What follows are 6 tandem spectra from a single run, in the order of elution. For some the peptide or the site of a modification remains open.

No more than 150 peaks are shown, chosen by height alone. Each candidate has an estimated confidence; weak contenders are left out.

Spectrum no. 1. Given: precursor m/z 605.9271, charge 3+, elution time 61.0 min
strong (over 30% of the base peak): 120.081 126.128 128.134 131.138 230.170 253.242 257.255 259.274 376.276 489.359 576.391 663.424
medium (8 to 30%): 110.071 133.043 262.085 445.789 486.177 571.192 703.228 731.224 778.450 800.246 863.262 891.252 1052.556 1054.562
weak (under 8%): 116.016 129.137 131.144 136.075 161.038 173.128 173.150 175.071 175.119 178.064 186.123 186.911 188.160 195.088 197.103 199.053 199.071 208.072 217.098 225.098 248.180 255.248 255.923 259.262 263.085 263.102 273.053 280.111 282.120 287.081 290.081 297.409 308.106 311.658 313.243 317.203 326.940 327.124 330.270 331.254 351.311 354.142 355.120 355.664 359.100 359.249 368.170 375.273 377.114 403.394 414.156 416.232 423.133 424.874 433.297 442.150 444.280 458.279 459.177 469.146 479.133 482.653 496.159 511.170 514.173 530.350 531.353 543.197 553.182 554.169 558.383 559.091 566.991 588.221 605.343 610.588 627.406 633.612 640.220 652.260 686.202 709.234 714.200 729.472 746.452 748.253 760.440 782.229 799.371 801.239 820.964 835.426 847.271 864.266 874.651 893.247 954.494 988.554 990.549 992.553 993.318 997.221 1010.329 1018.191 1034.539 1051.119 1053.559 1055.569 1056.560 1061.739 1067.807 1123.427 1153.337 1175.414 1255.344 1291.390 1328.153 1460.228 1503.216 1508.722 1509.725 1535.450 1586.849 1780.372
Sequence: C(cam)ESHGC(cam)C(cam)FDSSIK(tmt) [confident]
Molecular formula: C70[13C]4H115N20[15N]O26S3
Monoisotopic mass: 1814.7589 Da
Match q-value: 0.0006
Fragment ions: 376.276 -> y1, 489.359 -> y2, 576.391 -> y3, 663.424 -> y4, 778.450 -> y5, 290.081 -> b2, 377.114 -> b3, 514.173 -> b4, 571.192 -> b5, 731.224 -> b6, 891.252 -> b7, 359.249 -> y1-NH3, 558.383 -> y3-H2O, 760.440 -> y5-H2O, 359.100 -> b3-H2O, 496.159 -> b4-H2O, 553.182 -> b5-H2O, 133.043 -> a1, 262.085 -> a2, 486.177 -> a4, 543.197 -> a5, 703.228 -> a6, 863.262 -> a7, 175.071 -> int. SS, 195.088 -> int. HG, 197.103 -> int. SH-CO, 225.098 -> int. SH, 263.102 -> int. FD, 280.111 -> int. C(cam)F-CO, 282.120 -> int. SHG, 308.106 -> int. C(cam)F, 354.142 -> int. ESH, 355.120 -> int. HGC(cam), 423.133 -> int. C(cam)FD, 442.150 -> int. SHGC(cam), 110.071 -> Imm-H, 120.081 -> Imm-F, 230.170 -> whole tag, 126.128 -> reporter, 128.134 -> reporter, 129.137 -> reporter, 131.138 -> reporter, 131.144 -> reporter, 864.266 -> a7 M+1

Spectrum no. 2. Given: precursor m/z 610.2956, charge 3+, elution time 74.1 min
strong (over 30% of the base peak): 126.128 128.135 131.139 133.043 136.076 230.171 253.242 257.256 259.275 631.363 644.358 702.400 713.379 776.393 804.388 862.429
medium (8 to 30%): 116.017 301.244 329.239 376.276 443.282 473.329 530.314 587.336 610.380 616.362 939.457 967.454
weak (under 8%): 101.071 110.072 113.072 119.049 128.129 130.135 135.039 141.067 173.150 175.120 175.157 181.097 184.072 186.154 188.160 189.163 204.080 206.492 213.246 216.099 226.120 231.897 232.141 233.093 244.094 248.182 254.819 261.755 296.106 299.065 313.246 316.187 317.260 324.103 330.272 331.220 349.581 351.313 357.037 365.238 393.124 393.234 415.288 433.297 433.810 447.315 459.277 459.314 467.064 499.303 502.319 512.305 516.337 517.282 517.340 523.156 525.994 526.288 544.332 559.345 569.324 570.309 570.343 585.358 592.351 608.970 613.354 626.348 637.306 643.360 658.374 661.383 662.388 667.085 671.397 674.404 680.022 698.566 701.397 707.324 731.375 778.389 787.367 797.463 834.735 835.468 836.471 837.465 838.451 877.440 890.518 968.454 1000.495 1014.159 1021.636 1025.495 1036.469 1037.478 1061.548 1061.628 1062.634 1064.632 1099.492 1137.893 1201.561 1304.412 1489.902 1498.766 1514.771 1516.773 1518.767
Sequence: (tmt)-VNSGGC(cam)YC(cam)ADT(-h2o)GK(tmt) [fairly confident]
Molecular formula: C70[13C]8H123N19[15N]2O25S2
Monoisotopic mass: 1827.8649 Da
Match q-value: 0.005
Fragment ions: 376.276 -> y1, 433.297 -> y2, 516.337 -> y3, 631.363 -> y4, 316.187 -> y4(2+), 702.400 -> y5, 862.429 -> y6, 1025.495 -> y7, 329.239 -> b1, 443.282 -> b2, 530.314 -> b3, 587.336 -> b4, 644.358 -> b5, 804.388 -> b6, 967.454 -> b7, 613.354 -> y4-H2O, 512.305 -> b3-H2O, 569.324 -> b4-H2O, 570.309 -> b4-NH3, 626.348 -> b5-H2O, 787.367 -> b6-NH3, 301.244 -> a1, 415.288 -> a2, 502.319 -> a3, 559.345 -> a4, 616.362 -> a5, 776.393 -> a6, 939.457 -> a7, 113.072 -> int. T(-h2o)G-CO, 141.067 -> int. T(-h2o)G, 296.106 -> int. C(cam)Y-CO, 324.103 -> int. C(cam)Y, 133.043 -> Imm-C(cam), 136.076 -> Imm-Y, 230.171 -> whole tag, 126.128 -> reporter, 128.129 -> reporter, 128.135 -> reporter, 130.135 -> reporter, 131.139 -> reporter, 517.340 -> y3 M+1, 968.454 -> b7 M+1

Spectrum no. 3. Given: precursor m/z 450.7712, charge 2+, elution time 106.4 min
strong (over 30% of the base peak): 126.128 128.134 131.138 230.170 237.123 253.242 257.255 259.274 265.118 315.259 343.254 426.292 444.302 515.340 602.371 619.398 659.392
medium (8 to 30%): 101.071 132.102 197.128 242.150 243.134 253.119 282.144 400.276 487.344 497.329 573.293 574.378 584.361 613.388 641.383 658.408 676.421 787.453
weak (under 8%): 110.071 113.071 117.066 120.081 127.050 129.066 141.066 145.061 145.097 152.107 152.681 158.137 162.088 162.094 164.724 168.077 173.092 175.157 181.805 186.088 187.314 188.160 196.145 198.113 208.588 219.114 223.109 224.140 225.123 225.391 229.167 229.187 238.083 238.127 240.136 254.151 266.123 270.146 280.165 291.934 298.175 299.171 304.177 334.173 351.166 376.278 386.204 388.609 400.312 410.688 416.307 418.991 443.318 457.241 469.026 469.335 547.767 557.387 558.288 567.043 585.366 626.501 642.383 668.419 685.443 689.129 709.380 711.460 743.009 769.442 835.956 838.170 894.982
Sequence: not identified

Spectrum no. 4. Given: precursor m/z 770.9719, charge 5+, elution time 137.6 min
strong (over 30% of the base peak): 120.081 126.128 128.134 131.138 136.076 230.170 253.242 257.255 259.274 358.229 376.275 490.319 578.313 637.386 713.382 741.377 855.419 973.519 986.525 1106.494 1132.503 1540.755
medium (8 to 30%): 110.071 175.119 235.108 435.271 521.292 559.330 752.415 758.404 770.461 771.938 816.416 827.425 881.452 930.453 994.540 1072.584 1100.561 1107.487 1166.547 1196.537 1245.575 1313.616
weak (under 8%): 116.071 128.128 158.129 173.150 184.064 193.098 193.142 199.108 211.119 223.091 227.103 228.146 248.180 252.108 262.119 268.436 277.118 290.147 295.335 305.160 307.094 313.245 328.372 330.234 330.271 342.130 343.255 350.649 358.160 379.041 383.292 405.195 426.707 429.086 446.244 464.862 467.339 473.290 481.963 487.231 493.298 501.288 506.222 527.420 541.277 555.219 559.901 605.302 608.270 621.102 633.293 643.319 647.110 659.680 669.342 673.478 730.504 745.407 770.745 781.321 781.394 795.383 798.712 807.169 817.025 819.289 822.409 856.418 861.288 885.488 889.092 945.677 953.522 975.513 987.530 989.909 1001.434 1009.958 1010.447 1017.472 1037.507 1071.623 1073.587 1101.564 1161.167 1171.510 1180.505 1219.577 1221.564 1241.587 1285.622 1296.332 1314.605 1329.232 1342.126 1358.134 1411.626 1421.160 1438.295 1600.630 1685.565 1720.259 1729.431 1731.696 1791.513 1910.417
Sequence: (tmt)-QYGYNPEDMEDFK(tmt)HRDQEDLEDFNK(tmt) isolated at M+1 [confident]
Molecular formula: C160[13C]12H252N39[15N]3O56S
Monoisotopic mass: 3848.8197 Da
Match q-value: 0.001
Fragment ions: 376.275 -> y1, 490.319 -> y2, 637.386 -> y3, 752.415 -> y4, 881.452 -> y5, 994.540 -> y6, 358.229 -> b1, 521.292 -> b2, 578.313 -> b3, 741.377 -> b4, 855.419 -> b5, 1196.537 -> b8, 473.290 -> y2-NH3, 330.234 -> a1, 493.298 -> a2, 713.382 -> a4, 827.425 -> a5, 199.108 -> int. PE-CO, 227.103 -> int. PE, 262.119 -> int. FN, 342.130 -> int. PED, 358.160 -> int. EDL, 110.071 -> Imm-H, 120.081 -> Imm-F, 136.076 -> Imm-Y, 230.170 -> whole tag, 126.128 -> reporter, 128.128 -> reporter, 128.134 -> reporter, 131.138 -> reporter, 856.418 -> b5 M+1

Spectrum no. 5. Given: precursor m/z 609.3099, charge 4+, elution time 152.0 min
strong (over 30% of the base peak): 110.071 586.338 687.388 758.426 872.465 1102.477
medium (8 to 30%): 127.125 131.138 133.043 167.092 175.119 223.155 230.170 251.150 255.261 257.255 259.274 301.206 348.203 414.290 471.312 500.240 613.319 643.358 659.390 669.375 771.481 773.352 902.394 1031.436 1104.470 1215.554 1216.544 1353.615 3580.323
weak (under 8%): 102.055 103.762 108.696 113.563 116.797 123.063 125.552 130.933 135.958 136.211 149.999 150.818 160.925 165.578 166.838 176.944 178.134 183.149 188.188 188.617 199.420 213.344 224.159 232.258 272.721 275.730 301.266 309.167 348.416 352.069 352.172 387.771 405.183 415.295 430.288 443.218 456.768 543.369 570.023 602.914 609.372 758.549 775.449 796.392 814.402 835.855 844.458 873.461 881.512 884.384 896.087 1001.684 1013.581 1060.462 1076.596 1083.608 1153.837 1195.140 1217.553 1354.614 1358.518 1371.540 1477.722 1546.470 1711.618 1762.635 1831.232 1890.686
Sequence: (tmt)-ALGDTANPLHIAEEC(cam)LMH(cam)R [leaning]
Fragment ions: 175.119 -> y1, 500.240 -> y3, 613.319 -> y4, 773.352 -> y5, 902.394 -> y6, 1031.436 -> y7, 1102.477 -> y8, 1215.554 -> y9, 301.206 -> b1, 414.290 -> b2, 471.312 -> b3, 586.338 -> b4, 687.388 -> b5, 758.426 -> b6, 872.465 -> b7, 352.172 -> y2-NH3, 884.384 -> y6-H2O, 669.375 -> b5-H2O, 659.390 -> a5, 223.155 -> int. LH-CO, 251.150 -> int. LH, 348.203 -> int. PLH, 102.055 -> Imm-E, 110.071 -> Imm-H, 133.043 -> Imm-C(cam), 230.170 -> whole tag, 127.125 -> reporter, 131.138 -> reporter, 224.159 -> int. LH-CO M+1, 415.295 -> b2 M+1, 873.461 -> b7 M+1

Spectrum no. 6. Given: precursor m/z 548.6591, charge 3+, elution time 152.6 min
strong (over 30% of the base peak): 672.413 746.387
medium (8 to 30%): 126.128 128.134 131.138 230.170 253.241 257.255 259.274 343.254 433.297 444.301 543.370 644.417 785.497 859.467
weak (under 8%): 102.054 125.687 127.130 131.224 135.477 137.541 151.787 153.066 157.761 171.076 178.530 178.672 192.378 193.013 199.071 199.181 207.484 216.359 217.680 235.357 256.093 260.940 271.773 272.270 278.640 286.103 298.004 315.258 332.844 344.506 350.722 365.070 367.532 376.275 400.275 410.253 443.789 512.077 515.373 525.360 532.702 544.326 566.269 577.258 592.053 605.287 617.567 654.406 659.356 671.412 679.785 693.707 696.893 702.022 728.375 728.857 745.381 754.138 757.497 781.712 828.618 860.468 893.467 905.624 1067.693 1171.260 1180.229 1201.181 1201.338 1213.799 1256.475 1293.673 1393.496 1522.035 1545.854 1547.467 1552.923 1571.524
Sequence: (tmt)-ITVELLDS(-h2o)EGK(tmt) [leaning]; (tmt)-ITVELLDSE(-h2o)GK(tmt) [doubtful]; (tmt)-ITVELLD(-h2o)SEGK(tmt) [doubtful]
Fragment ions (first sequence): 376.275 -> y1, 433.297 -> y2, 746.387 -> y5, 859.467 -> y6, 343.254 -> b1, 444.301 -> b2, 543.370 -> b3, 672.413 -> b4, 785.497 -> b5, 544.326 -> y3-H2O, 728.375 -> y5-H2O, 525.360 -> b3-H2O, 654.406 -> b4-H2O, 315.258 -> a1, 515.373 -> a3, 644.417 -> a4, 757.497 -> a5, 171.076 -> int. S(-h2o)E-CO, 199.071 -> int. S(-h2o)E, 256.093 -> int. S(-h2o)EG, 102.054 -> Imm-E, 230.170 -> whole tag, 126.128 -> reporter, 127.130 -> reporter, 128.134 -> reporter, 131.138 -> reporter, 860.468 -> y6 M+1

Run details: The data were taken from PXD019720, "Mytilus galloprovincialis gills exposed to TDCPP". Sample source (organism): Mytilus galloprovincialis. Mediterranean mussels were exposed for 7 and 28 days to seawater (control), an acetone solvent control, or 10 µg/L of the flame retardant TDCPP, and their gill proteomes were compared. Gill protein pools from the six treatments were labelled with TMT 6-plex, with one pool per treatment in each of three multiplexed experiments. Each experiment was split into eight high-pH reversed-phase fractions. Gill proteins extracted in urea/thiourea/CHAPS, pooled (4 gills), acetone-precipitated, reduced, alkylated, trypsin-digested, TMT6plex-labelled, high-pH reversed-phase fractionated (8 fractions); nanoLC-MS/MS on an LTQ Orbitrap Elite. The digest was prepared with trypsin. Recorded on LTQ Orbitrap Elite.